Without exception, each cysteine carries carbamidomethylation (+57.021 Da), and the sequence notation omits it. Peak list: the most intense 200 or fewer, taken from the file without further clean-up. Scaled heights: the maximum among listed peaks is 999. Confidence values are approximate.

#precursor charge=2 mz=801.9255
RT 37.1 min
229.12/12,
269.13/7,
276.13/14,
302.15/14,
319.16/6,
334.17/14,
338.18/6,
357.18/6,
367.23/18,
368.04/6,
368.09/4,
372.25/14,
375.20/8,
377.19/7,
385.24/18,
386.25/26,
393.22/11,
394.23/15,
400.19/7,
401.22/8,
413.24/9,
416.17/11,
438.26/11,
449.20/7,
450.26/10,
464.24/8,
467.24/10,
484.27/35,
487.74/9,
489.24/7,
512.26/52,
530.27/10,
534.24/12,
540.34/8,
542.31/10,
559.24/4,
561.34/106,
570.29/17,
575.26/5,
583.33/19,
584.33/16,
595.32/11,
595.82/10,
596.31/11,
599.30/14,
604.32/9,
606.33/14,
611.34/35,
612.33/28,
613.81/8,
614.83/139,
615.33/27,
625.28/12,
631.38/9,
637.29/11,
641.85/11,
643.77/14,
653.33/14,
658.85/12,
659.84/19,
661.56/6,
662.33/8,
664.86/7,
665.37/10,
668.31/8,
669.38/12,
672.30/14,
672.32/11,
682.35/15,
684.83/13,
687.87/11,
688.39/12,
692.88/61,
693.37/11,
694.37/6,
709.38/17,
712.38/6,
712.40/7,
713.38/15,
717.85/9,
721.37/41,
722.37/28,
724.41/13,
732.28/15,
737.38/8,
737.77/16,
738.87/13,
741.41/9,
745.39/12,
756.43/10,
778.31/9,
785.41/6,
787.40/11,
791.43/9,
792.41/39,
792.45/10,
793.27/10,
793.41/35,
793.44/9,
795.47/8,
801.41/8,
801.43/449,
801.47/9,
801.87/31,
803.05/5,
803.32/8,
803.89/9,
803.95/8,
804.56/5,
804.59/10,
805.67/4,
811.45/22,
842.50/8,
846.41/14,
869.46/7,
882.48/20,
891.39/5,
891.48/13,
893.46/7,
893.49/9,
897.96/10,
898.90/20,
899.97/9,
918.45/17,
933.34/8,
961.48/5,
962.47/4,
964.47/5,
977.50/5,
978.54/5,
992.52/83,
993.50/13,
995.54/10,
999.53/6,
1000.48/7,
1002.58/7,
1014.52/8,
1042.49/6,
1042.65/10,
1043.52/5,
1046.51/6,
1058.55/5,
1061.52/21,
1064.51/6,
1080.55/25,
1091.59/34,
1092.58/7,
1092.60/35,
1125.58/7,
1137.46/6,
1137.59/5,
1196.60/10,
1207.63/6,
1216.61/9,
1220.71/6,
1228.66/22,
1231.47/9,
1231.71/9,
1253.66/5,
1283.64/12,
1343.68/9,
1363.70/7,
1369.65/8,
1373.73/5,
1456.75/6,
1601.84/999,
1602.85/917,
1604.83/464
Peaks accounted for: y5 = 561.34, y6 = 721.37, y7 = 792.41, y8 = 891.48, y9 = 992.52, y10 = 1091.59, y11 = 1228.66, y11²⁺ = 614.83, y13²⁺ = 692.88, b3 = 276.13, b4 = 375.20, b5 = 512.26, b6 = 611.34, b7 = 712.38, b8 = 811.45, b9 = 882.48, b11²⁺ = 570.29, b12 = 1196.60, b13 = 1343.68, b13²⁺ = 672.32, b14 = 1456.75, b8-H2O = 793.44, a5 = 484.27, parent = 1602.85, PGF internal = 302.15, HVT internal = 338.18, GVHV internal = 393.22, y11²⁺ 13C = 615.33, y13²⁺ 13C = 693.37, y6 13C = 722.37, y7 13C = 793.41, y10 13C = 1092.60
Proposed sequence: AFGVHVTVACPGFIK
Posterior probability: 99%
Close rivals: none found
Mods: only the fixed ones; Mass error: -1.5 ppm; Matched intensity: 37%; Backbone bonds with an ion: 13 of 14; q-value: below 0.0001; Observed mass: 1601.836 Da; Order not shown by the fragments: A1-F2

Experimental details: Organism(s): Caulobacter vibrioides NA1000. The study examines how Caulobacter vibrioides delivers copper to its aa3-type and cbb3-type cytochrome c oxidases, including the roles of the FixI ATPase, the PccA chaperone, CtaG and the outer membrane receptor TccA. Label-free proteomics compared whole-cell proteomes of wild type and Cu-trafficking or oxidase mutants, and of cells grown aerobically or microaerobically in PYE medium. Conditions of this sample: strain: NA1000; material: whole cells. The digestion used trypsin. Data were collected on timsTOF Pro.